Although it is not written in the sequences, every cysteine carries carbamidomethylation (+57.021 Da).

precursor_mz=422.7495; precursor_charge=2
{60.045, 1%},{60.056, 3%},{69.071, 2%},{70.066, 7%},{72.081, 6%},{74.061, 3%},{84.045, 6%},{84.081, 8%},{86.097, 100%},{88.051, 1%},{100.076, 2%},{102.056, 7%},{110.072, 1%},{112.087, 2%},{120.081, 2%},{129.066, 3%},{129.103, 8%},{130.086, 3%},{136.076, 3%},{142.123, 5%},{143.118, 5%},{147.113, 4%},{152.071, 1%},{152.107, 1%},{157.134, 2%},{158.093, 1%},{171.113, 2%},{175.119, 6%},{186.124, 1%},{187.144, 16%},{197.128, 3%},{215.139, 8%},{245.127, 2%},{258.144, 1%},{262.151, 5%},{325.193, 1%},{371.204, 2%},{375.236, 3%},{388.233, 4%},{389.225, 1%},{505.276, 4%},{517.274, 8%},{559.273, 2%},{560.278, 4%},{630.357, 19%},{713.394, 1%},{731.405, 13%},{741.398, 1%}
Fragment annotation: Imm-V at 72.081; Imm-T at 74.061; Imm-E-H2O at 84.045; Imm-L/I at 86.097; Imm-E at 102.056; Imm-R-NH3 at 112.087; y1-NH3 at 158.093; y1 at 175.119; a2 at 187.144; b2-H2O at 197.128; b2 at 215.139; y3-NH3 at 371.204; y3 at 388.233; y4 at 517.274; y5 at 630.357; y6-H2O at 713.394; y6 at 731.405
Peptide call: ITLENVR (prob. 99%)
Molecular formula: C36H65N11O12 | Theoretical neutral mass: 843.4814 Da | Error: +3.6 ppm | Cleavages seen: 5 of 6 | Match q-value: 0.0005 | Source protein: Quinolinate synthase (nadA, B0MAU6) | Organism: Anaerostipes caccae | Observed mass: 843.484 Da

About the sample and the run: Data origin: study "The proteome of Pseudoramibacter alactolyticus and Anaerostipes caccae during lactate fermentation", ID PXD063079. Organisms in this study: Anaerostipes caccae and Pseudoramibacter alactolyticus. Conditions of this sample: material: cells; time: mid-exponential phase. The digestion used trypsin. Recorded with HCD fragmentation (instrument: Q Exactive).